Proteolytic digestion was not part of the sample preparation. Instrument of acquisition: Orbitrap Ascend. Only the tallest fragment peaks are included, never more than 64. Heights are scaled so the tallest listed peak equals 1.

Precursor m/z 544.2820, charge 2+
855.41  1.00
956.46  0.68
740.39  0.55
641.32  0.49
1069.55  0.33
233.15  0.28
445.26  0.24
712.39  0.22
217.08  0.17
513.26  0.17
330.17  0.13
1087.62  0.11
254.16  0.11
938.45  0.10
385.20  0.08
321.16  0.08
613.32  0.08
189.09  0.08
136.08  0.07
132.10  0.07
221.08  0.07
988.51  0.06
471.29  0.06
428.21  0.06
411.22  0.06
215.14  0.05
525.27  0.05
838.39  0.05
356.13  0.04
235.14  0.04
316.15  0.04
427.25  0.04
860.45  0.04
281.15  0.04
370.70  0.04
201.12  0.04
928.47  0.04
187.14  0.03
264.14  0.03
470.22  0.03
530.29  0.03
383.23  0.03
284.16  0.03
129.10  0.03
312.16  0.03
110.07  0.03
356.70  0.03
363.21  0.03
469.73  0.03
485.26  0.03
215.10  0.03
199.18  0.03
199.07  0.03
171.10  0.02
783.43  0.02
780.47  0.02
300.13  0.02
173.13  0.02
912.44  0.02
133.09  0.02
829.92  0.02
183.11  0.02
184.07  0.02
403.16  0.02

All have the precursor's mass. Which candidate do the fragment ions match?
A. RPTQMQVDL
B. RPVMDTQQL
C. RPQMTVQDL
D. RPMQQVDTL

Candidate D: RPMQQVDTL.

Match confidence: 99%
Ions assigned: {"132.10": "y(1) +L", "233.15": "y(2) +T", "254.16": "b(2) +RP", "385.20": "b(3) +M", "513.26": "b(4) +Q", "641.32": "b(5) +Q", "321.16": "b(5)++", "740.39": "b(6) +V", "370.70": "b(6)++", "855.41": "b(7) +D", "428.21": "b(7)++", "956.46": "b(8) +T", "215.14": "y(2)-H2O", "330.17": "y(3)-H2O", "312.16": "b(5)-H2O++", "838.39": "b(7)-NH3", "938.45": "b(8)-H2O", "469.73": "b(8)-H2O++", "470.22": "b(8)-NH3++", "485.26": "a(4)", "613.32": "a(5)", "712.39": "a(6)", "928.47": "a(8)", "189.09": "int DT-CO", "199.07": "int DT-H2O", "215.10": "int VD", "217.08": "int DT", "316.15": "int VDT"}